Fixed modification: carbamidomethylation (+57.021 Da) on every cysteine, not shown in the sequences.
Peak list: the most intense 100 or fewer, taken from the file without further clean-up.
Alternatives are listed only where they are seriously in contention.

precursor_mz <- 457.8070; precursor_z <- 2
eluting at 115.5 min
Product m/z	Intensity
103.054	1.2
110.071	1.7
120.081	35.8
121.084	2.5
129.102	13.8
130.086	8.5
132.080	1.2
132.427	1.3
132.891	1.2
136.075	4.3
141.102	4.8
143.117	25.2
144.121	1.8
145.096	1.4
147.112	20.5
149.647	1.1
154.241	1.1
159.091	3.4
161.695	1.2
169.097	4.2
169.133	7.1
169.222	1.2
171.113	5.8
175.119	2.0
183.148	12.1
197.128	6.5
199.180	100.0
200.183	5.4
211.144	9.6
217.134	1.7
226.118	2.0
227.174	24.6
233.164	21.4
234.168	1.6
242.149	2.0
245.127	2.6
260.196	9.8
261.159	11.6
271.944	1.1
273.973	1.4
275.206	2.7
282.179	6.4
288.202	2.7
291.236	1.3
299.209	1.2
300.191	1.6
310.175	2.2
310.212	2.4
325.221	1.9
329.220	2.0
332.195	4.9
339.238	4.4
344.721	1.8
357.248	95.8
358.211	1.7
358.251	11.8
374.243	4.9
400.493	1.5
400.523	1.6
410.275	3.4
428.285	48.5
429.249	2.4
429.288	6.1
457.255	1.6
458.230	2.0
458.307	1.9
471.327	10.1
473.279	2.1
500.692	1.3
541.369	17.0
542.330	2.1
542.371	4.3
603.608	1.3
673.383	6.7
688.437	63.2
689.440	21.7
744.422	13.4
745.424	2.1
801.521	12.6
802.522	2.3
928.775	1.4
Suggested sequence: LLFIAPLK [99%]
Modified residues: none | Molecular formula: C47H79N9O9 | Error: -0.7 ppm | Explained intensity: 80% | Backbone bonds with an ion: 7 of 7 | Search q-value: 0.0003 | Measured neutral mass: 913.599 Da | Residues whose order the peaks leave open: none
Labelled peaks:
- 147.11: y1
- 260.20: y2
- 357.25: y3
- 428.29: y4
- 541.37: y5
- 688.44: y6
- 344.72: y6^2
- 801.52: y7
- 227.17: b2
- 374.24: b3
- 129.10: y1-18
- 130.09: y1-17
- 339.24: y3-18
- 410.28: y4-18
- 199.18: a2
- 141.10: int AP-28
- 169.10: int AP
- 183.15: int PL-28
- 211.14: int PL
- 233.16: int LF-28
- 261.16: int LF
- 282.18: int IAP
- 332.20: int FIA
- 429.25: int FIAP
- 120.08: immonium F
- 121.08: immonium F 13C
- 200.18: a2 13C
- 234.17: int LF-28 13C
- 358.25: y3 13C
- 429.29: y4 13C
- 542.37: y5 13C
- 689.44: y6 13C
- 802.52: y7 13C

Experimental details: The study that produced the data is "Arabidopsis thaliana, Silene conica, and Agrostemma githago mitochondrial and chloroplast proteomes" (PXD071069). The study asks how loss of mitochondrial tRNA and ribosomal protein genes has reshaped the mitochondrial translation machinery, by comparing proteomes of purified mitochondria, purified chloroplasts and total leaf tissue across flowering plants with different mitochondrial gene content. Two biological replicates were taken per species and sample type. This subset holds the Arabidopsis thaliana purified chloroplast replicates. Experimental condition: organism: Arabidopsis thaliana; strain: Col-0; material: purified chloroplasts from rosette leaves; time: about 9 weeks after sowing; medium: potting mix, short day (10 h light); extract: PreOmics iST lysis, S-trap tryptic digest. For digestion, trypsin was used. How were the spectra acquired? On Q Exactive HF, using HCD.